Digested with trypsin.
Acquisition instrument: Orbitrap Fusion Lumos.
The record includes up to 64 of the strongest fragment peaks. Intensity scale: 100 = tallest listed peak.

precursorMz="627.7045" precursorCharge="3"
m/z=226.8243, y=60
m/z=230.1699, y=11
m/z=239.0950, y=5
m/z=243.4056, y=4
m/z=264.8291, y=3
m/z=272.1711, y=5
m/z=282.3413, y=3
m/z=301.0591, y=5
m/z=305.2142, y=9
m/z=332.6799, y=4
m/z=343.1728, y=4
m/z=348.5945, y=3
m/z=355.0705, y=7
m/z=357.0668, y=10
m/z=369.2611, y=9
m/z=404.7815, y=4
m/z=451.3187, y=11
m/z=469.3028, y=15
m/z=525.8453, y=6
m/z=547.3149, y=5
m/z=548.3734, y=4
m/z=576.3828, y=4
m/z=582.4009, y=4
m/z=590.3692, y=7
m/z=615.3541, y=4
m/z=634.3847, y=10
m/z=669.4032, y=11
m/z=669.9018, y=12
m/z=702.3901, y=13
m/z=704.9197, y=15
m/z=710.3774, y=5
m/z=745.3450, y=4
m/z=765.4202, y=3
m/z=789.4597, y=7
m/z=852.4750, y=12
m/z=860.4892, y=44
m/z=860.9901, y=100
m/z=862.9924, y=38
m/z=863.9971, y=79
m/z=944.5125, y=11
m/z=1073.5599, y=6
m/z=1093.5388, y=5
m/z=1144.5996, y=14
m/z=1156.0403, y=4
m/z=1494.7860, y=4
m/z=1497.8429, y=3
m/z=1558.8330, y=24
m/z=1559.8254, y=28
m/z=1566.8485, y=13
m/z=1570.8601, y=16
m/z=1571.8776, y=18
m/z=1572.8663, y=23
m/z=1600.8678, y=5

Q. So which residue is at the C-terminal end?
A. Arginine, written R.

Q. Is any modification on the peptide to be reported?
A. Yes, this peptide carries a TMTpro tag on the N-terminus and a TMTpro tag on K1.

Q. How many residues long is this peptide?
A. Length: 12 residues.

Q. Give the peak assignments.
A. 469.3028 -> b3++, 704.9197 -> b8++, 1144.5996 -> y11+, 702.3901 -> y7+, 669.9018 -> b7++ isotope, 944.5125 -> y9+, 669.4032 -> b7++, 369.2611 -> b1++, 305.2142 -> whole tag, 590.3692 -> b5++, 525.8453 -> b4++, 1073.5599 -> y10+, 615.3541 -> y6+, 343.1728 -> y3-NH3+, 404.7815 -> b2++

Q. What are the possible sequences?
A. {"[TMTpro]-K[TMTpro]AELESAALNAR": 0.99}

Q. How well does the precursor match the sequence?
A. Computed m/z 627.7065, giving -3.2 ppm error.

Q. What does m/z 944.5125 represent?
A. At m/z 944.5125: y9+, corresponding to the last 9 residues (LESAALNAR), charge 1+.

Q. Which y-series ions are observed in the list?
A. y6, y7, y9, y10 and y11.

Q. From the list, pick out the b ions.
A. b1, b2, b3, b4, b5, b7 and b8.